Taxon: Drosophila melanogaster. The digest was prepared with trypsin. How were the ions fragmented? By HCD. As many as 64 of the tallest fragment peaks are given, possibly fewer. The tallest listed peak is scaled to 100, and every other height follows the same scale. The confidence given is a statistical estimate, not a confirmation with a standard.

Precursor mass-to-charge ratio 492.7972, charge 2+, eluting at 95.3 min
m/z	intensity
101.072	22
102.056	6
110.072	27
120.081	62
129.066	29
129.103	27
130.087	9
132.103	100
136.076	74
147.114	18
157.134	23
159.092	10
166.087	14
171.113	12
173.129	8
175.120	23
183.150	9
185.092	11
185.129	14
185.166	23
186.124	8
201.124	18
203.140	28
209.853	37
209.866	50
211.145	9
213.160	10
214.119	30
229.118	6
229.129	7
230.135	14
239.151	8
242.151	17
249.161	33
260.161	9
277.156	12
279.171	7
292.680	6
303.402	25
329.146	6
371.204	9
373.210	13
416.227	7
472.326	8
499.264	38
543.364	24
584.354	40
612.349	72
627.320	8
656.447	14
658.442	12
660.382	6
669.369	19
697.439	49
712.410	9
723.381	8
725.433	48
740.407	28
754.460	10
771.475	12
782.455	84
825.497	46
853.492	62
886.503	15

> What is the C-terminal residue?
Leucine or isoleucine (L/I)

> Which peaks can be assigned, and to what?
* 132.10 = y1 +L
* 203.14 = y2 +A
* 260.16 = y3 +G
* 371.20 = b3 +VRD
* 499.26 = b4 +Q
* 612.35 = b5 +I
* 725.43 = b6 +I
* 782.46 = b7 +G
* 853.49 = b8 +A
* 185.13 = y2-H2O
* 242.15 = y3-H2O
* 239.15 = b2-NH3
* 584.35 = a5
* 697.44 = a6
* 754.46 = a7
* 825.50 = a8
* 101.07 = immonium Q

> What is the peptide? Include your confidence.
{"VRDQIIGAL": "confident, 99%"}

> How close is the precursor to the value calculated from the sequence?
Error in ppm: +3.5 (calculated m/z 492.7955).

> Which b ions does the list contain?
b3, b4, b5, b6, b7 and b8.

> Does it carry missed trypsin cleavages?
Yes: after R2 (1 in all).

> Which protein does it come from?
(S)-3-amino-2-methylpropionate transaminase (Gabat, Q8MYV0), residues 436 to 444.